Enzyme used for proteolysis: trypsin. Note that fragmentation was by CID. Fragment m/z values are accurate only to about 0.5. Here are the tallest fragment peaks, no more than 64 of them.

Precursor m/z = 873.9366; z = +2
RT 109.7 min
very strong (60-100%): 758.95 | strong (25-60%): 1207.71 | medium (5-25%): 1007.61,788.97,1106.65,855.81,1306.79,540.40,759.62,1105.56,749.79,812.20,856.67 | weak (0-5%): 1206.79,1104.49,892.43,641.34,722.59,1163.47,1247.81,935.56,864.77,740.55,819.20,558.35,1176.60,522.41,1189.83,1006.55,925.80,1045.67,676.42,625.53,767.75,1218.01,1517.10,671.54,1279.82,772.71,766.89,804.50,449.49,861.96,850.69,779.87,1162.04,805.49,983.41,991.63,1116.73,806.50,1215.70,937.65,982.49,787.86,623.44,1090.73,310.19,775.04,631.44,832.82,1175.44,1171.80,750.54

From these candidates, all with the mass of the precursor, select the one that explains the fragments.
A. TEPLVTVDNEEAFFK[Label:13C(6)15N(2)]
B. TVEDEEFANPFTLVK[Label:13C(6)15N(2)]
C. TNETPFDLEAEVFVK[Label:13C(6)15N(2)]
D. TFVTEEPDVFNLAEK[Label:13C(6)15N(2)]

Best fit: A
Totals of matched b and y ions: 12 for A, 4 for B, 3 for C and 4 for D.

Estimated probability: 99%
Ion assignments:
y3+ 449.49
b5-H2O+ 522.41
b5+ 540.40
b6-H2O+ 623.44
b6+ 641.34
b7-H2O+ 722.59
b7+ 740.55
y13++ 758.95
b8+ 855.81
b8+ 13C 856.67
y8+ 1007.61
y9+ 1106.65
y10+ 1207.71
y11+ 1306.79